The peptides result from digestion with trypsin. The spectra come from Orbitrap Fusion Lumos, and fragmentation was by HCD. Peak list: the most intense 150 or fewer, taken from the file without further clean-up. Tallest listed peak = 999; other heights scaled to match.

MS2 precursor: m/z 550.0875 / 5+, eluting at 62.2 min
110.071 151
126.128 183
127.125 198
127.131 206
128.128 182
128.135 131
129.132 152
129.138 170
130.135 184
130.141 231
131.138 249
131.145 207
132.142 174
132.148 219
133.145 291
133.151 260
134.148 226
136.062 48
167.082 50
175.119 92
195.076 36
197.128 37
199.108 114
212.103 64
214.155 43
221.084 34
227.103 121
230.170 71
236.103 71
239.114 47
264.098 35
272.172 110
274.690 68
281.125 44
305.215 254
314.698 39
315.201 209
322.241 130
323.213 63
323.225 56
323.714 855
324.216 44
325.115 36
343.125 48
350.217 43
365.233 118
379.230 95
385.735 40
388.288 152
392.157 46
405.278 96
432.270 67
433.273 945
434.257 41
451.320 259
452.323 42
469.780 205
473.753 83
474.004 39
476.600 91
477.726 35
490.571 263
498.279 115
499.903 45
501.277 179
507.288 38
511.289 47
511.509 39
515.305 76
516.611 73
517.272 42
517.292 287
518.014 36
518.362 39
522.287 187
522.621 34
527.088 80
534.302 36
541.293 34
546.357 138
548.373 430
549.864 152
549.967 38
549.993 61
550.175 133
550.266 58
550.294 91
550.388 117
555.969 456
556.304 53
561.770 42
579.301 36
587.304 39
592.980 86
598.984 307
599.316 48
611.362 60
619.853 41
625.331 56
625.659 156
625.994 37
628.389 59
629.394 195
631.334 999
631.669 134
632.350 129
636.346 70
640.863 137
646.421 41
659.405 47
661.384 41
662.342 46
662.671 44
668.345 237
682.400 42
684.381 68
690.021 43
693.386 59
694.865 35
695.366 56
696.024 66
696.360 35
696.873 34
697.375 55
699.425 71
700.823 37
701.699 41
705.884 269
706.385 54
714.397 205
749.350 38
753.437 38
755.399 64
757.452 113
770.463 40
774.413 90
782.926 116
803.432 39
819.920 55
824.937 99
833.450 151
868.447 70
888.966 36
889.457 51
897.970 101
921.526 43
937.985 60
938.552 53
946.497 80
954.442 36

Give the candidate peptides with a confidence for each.
[+304.2071]-QLT[+79.9663]QPETHFGREPAAAISRPR (confidence 99%)

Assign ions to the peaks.
- y1 +R, 175.119
- y2 +P, 272.172
- y4 +SR, 515.305
- y5 +I, 628.389
- y5++, 314.698
- y6 +A, 699.425
- y6++, 350.217
- y7 +A, 770.463
- y7++, 385.735
- y9 +PA, 938.552
- y9++, 469.780
- y10++ +E, 534.302
- y12++ +GR, 640.863
- y13++ +F, 714.397
- y13+++, 476.600
- y14++ +H, 782.926
- y14+++, 522.287
- y15++ +T, 833.450
- y15+++, 555.969
- y16++ +E, 897.970
- y16+++, 598.984
- y17++ +P, 946.497
- y17+++, 631.334
- b1 +[+304.2071]-Q, 433.273
- b2 +L, 546.357
- y4-NH3, 498.279
- y5-NH3, 611.362
- y6-NH3, 682.400
- y7-NH3, 753.437
- y9-NH3, 921.526
- y12-NH3++, 632.350
- y13-NH3++, 705.884
- y14-NH3++, 774.413
- y15-NH3++, 824.937
- y16-H2O++, 888.966
- y16-NH3++, 889.457
- y17-NH3++, 937.985
- b3-H3PO4, 629.394
- b4-H3PO4, 757.452
- a1, 405.278
- a2, 518.362
- PE-CO internal, 199.108
- PE internal, 227.103
- TH internal, 239.114
- PAAAIS internal, 511.289
- Imm-H, 110.071
- tag ion, 305.215
- tag reporter, 126.128
- tag reporter, 127.125
- tag reporter, 127.131
- tag reporter, 128.128
- tag reporter, 128.135
- tag reporter, 129.132
- tag reporter, 129.138
- tag reporter, 130.135
- tag reporter, 130.141
- tag reporter, 131.138
- tag reporter, 131.145
- tag reporter, 132.142
- tag reporter, 132.148
- tag reporter, 133.145
- tag reporter, 133.151
- tag reporter, 134.148
- y14+++ M+1, 522.621
- y15+++ M+1, 556.304
- y16+++ M+1, 599.316
- y17+++ M+1, 631.669
- y13-NH3++ M+1, 706.385

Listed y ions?
y1, y2, y4, y5, y6, y7, y9, y10, y12, y13, y14, y15, y16 and y17.